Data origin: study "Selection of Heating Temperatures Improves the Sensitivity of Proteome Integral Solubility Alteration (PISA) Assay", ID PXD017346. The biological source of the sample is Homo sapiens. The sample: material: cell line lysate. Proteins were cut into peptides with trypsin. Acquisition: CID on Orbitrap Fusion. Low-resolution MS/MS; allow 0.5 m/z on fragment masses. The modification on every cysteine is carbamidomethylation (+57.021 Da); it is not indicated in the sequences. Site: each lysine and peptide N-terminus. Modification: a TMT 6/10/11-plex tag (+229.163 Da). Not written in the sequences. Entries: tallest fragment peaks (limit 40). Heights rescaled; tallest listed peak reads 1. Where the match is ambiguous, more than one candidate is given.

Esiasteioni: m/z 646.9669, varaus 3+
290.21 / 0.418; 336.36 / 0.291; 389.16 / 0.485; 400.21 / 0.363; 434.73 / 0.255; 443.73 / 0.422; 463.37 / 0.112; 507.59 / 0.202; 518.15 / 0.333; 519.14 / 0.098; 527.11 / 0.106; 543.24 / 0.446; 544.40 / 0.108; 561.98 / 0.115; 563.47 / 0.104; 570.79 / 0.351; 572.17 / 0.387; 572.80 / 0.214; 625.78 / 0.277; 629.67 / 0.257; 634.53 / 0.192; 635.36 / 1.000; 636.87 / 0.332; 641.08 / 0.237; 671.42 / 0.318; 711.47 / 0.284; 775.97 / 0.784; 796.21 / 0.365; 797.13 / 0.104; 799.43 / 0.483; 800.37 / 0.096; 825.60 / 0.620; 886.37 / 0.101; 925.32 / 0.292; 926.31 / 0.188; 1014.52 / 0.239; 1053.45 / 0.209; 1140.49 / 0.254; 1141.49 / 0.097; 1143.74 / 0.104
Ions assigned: 290.21 -> y2; 336.36 -> b5^2; 389.16 -> y3; 400.21 -> b6^2; 434.73 -> b7-H2O^2; 443.73 -> b7^2; 463.37 -> y7^2; 507.59 -> b8^2; 518.15 -> y4; 519.14 -> y4+i; 527.11 -> y8^2; 543.24 -> b4; 544.40 -> b4+i; 563.47 -> b9-H2O^2; 570.79 -> y9^2; 572.17 -> b9^2; 625.78 -> y10-H2O^2; 636.87 -> b10-H2O^2; 641.08 -> precursor-H2O^3; 671.42 -> b5; 711.47 -> b11^2; 775.97 -> b12^2; 796.21 -> y6; 797.13 -> y6+i; 799.43 -> b6; 800.37 -> b6+i; 825.60 -> b13^2; 886.37 -> b7; 925.32 -> y7; 926.31 -> y7+i; 1014.52 -> b8; 1053.45 -> y8; 1140.49 -> y9; 1141.49 -> y9+i
What it could be:
- GAGQQQSQEM[Oxidation]MEVDR	0.55
- GAGQQQSQEMM[Oxidation]EVDR	0.40
Protein's organism: Homo sapiens
Observed mass: 1937.879 Da